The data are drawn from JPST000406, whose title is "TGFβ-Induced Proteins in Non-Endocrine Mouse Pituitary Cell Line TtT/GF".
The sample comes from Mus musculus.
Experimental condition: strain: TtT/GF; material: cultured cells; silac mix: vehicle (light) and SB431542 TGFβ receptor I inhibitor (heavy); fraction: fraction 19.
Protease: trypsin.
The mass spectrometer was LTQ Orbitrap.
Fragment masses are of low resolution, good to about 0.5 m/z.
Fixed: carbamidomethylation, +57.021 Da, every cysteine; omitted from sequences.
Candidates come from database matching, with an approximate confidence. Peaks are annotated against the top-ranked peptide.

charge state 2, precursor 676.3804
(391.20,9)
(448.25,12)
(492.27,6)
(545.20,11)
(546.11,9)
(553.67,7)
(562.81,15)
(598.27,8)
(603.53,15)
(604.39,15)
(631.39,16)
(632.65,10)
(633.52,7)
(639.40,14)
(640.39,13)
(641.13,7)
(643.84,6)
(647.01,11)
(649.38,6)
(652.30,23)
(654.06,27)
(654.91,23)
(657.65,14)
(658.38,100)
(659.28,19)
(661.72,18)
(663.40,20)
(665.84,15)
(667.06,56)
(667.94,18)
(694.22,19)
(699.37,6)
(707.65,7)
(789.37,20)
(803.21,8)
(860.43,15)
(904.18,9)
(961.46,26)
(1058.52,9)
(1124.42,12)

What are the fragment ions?
448.25 y4, 658.38 y6 +PL, 789.37 y7 +M, 860.43 y8 +A, 961.46 y9 +T, 1124.42 y10 +Y, 562.81 y10 2+, 391.20 b3 +NLY, 492.27 b4 +T, 694.22 b6 +AM, 553.67 y10-H2O 2+, 545.20 b5-H2O, 667.06 precursor-H2O 2+, 659.28 y6 isotope

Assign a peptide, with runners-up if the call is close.
NLYTAMPLPIGR[Label:13C(6)], probability 0.99